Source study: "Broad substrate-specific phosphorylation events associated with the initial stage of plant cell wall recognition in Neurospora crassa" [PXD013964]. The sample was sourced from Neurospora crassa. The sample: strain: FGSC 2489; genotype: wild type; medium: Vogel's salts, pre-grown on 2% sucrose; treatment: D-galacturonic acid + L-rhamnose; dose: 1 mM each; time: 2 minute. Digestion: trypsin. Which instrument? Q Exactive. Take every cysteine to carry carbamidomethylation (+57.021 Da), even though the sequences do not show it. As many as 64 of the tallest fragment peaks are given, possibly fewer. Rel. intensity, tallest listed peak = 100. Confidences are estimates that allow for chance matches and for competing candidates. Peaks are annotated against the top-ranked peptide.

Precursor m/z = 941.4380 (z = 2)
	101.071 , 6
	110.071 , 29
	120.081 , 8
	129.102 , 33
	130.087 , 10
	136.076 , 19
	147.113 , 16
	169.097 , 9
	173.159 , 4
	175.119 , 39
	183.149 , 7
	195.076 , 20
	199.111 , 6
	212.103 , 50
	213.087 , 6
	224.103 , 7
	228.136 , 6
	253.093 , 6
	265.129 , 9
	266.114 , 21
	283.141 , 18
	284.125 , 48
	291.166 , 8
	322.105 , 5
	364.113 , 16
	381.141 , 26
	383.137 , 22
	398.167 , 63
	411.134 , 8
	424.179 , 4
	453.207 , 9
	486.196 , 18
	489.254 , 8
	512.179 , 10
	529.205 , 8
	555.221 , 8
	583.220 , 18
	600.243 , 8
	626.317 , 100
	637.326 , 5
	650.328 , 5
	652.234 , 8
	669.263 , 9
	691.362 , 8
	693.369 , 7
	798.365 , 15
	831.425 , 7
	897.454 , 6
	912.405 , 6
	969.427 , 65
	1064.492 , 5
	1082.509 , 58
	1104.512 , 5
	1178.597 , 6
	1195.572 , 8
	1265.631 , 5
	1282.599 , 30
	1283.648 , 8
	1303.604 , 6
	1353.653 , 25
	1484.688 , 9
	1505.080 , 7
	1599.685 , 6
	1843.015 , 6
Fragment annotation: y1 (175.119); y3 (489.254); y4 (626.317); y6 (798.365); y7 (912.405); y8 (969.427); y9 (1082.509); y12 (1353.653); y13 (1484.688); b2 (212.103); b3 (283.141); b4 (398.167); b5 (529.205); b6 (600.243); y9-H2O (1064.492); b2-NH3 (195.076); b3-H2O (265.129); b3-NH3 (266.114); b4-NH3 (381.141); b5-NH3 (512.179); b6-NH3 (583.220); b7-H2O (669.263); int(PA) (169.097); int(DH) (253.093); int(PAD) (284.125); imm. Q (101.071); imm. H (110.071)
Candidate: NPADMASIIGNGDHWQR (99%)
Formula: C79H120N26O26S | Monoisotopic mass: 1880.8588 Da | Error: +1.4 ppm | Intensity explained: 66% | Bond coverage: 12 of 16 | From protein: Large ribosomal subunit protein mL50 (mrpl13, Q7S711) | Location: 208-224 | Species: Neurospora crassa | Neutral mass: 1880.861 Da